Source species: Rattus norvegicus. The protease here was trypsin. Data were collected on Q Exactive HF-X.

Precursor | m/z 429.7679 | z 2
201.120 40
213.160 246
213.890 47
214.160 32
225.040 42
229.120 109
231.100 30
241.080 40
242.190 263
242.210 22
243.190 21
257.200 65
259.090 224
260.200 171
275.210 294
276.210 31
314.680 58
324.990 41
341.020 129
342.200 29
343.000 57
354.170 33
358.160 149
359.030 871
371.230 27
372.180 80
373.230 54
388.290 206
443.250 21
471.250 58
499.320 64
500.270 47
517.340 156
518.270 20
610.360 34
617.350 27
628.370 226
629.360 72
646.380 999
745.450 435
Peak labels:
  213.160 b2
  229.120 internal VE
  242.190 y2-H2O
  260.200 y2
  342.200 b3
  358.160 internal VEE
  371.230 internal EKI
  373.230 y6(2+)
  388.290 y3
  443.250 a4
  471.250 b4
  499.320 y4-H2O
  517.340 y4
  628.370 y5-H2O
  629.360 y5-NH3
  646.380 y5
  745.450 y6
Match: LVEEKIK
Chance of being right: 0.98
Modifications: none
Molecular formula: C39H71N9O12
Monoisotopic mass: 857.5222 Da
Precursor error: -1.1 ppm
Bond coverage: 5 of 6
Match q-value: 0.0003
Source protein: Ubiquitin carboxyl-terminal hydrolase (Usp5, A6ILL7)
Residues: 464-470
Protein's organism: Rattus norvegicus
Observed mass: 857.521 Da
Order taken from the database: I6-K7